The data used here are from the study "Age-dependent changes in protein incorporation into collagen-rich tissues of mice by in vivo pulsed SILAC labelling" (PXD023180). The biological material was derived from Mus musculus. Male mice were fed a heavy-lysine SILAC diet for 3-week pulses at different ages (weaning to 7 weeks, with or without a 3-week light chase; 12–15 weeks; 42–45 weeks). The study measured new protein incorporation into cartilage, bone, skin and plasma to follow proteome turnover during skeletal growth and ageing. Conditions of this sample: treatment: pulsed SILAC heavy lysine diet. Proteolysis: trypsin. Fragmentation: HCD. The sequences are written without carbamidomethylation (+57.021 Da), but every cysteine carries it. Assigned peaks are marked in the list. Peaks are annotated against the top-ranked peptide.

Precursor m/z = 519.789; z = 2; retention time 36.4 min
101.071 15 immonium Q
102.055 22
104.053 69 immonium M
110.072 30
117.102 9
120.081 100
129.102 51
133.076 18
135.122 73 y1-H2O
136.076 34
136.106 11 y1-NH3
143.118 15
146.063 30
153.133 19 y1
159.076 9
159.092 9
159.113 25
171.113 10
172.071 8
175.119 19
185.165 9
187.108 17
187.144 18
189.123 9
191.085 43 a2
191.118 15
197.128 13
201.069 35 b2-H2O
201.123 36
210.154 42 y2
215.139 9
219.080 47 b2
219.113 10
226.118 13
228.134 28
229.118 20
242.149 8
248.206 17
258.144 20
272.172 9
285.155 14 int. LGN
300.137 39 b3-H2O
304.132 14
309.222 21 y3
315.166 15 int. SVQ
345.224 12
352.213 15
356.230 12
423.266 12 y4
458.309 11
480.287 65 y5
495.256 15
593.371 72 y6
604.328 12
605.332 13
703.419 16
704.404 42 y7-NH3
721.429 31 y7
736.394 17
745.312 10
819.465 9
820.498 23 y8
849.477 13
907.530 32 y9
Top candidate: MSVQLGNVGK(+6)
How sure: almost certain
Modified residues: a heavy SILAC label on K10
Formula: C37[13C]6H77N13O14S
Theoretical neutral mass: 1037.5635 Da
Matched intensity: 47%
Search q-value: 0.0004
From protein: Asporin (Aspn, Q99MQ4)
Position in protein: 364-373